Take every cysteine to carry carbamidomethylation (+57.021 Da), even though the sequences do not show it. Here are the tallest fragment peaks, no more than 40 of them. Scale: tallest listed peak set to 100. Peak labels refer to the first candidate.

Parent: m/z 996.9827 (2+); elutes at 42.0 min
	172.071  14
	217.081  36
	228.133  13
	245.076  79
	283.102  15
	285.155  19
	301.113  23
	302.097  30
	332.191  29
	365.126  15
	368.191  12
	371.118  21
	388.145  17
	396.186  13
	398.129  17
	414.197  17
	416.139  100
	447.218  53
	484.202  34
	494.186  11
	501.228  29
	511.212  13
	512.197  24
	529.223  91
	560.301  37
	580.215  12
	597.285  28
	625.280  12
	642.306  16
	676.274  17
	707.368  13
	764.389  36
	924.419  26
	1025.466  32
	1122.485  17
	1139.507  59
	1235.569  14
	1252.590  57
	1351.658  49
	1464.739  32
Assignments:
332.191	y(3)
447.218	y(4)
560.301	y(5)
707.368	y(6)
764.389	y(7)
924.419	y(8)
1025.466	y(9)
1139.507	y(10)
1252.590	y(11)
1351.658	y(12)
1464.739	y(13)
245.076	b(2)
302.097	b(3)
416.139	b(4)
529.223	b(5)
642.306	b(6)
1122.485	y(10)-NH3
1235.569	y(11)-NH3
398.129	b(4)-H2O
511.212	b(5)-H2O
512.197	b(5)-NH3
625.280	b(6)-NH3
217.081	a(2)
388.145	a(4)
501.228	a(5)
172.071	internal GN
228.133	internal NI
283.102	internal EGN-H2O
285.155	internal GNI
301.113	internal EGN
365.126	internal CGF
414.197	internal EGNI
Match: DEGNIIVINTCGFIDNAK - confident, 99%
Monoisotopic mass: 1991.9622 Da
Bond coverage: 14 of 17
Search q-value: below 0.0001
Protein match: Ribosomal protein uS12 methylthiotransferase RimO (rimO, A5FA30)
Neutral mass: 1991.951 Da

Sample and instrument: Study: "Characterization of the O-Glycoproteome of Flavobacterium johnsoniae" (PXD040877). Biological source: Flavobacterium johnsoniae UW101. Conditions of this sample: strain: UW101; material: soluble fraction; extract: SDS-PAGE gel bands, trypsin digest. Proteins were digested with trypsin. The spectra were recorded on Orbitrap Fusion Lumos.